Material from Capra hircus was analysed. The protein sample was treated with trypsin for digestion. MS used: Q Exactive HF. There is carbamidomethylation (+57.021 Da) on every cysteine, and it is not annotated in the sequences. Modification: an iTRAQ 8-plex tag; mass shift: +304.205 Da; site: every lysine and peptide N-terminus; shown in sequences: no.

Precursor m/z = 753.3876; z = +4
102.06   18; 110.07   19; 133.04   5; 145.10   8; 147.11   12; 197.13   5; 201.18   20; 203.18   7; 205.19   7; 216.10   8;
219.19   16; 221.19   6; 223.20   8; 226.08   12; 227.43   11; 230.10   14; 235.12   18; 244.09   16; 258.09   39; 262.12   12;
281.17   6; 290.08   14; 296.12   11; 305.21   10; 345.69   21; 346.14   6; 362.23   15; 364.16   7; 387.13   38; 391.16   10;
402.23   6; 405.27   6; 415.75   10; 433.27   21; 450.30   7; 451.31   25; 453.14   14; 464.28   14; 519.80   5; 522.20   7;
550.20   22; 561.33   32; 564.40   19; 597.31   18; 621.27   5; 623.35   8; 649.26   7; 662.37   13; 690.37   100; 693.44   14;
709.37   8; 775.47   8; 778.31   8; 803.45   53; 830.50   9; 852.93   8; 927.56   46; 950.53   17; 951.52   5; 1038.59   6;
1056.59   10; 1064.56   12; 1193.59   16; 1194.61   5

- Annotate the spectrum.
  451.31 y1, 564.40 y2, 693.44 y3, 830.50 y4, 415.75 y4^2, 927.56 y5, 464.28 y5^2, 1056.59 y6, 852.93 y11^2, 362.23 b1, 433.27 b2, 561.33 b3, 690.37 b4, 803.45 b5, 950.53 b6, 1064.56 b7, 1193.59 b8, 1038.59 y6-H2O, 519.80 y6-H2O^2, 405.27 a2, 662.37 a4, 226.08 int(NE-H2O), 230.10 int(PC-CO), 235.12 int(PH), 244.09 int(NE), 258.09 int(PC), 290.08 int(CE), 387.13 int(PCE), 453.14 int(CEY), 550.20 int(PCEY), 649.26 int(PCEYV), 102.06 Imm-E, 110.07 Imm-H, 133.04 Imm-C(cam)

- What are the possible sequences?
  GAQEIFNELPCEYVEPHELK [0.99]

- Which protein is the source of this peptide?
  Alpha-aminoadipic semialdehyde synthase, mitochondrial (AASS, A0A452E0Y4), residues 230 to 249 (not unique: other genes encoding it, 8).

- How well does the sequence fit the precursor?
  m/z (calc) = 753.3915; error = -5.1 ppm.

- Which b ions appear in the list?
  b1, b2, b3, b4, b5, b6, b7 and b8.